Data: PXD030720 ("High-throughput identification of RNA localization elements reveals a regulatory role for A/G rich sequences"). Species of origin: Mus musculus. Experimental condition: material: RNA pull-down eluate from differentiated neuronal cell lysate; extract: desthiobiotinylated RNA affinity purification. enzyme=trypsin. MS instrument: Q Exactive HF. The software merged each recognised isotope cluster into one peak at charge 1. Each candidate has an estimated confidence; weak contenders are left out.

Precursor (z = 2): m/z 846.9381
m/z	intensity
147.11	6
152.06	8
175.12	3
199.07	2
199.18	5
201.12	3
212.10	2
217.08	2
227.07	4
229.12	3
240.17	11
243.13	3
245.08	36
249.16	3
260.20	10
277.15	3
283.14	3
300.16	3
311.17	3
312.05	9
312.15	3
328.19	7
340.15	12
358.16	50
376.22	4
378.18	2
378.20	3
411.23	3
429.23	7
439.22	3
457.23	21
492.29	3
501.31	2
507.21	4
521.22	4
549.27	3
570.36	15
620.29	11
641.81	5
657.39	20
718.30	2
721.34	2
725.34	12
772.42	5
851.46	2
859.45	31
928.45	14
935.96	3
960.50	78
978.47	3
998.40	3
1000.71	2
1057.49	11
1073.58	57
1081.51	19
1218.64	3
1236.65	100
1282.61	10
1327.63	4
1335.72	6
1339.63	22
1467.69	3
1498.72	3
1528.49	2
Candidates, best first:
- EDLVYLTSDSPNVLK, very high, 99%
Monoisotopic mass: 1691.8618 Da
Mass error: -0.1 ppm
Backbone bonds with an ion: 11 of 14
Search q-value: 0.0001
Order taken from the database: E1-D2, P11-V13
Peak identities:
147.11: y1 +K
260.20: y2 +L
570.36: y5 +PNV
657.39: y6 +S
772.42: y7 +D
859.45: y8 +S
960.50: y9 +T
1073.58: y10 +L
1236.65: y11 +Y
1335.72: y12 +V
245.08: b2 +ED
358.16: b3 +L
457.23: b4 +V
620.29: b5 +Y
378.20: y7-NH3^2
1218.64: y11-H2O
227.07: b2-H2O
340.15: b3-H2O
439.22: b4-H2O
217.08: a2
429.23: a4
201.12: int. DL-CO
212.10: int. PN
229.12: int. DL
249.16: int. YL-CO
277.15: int. YL
311.17: int. PNV
328.19: int. DLV
376.22: int. LVY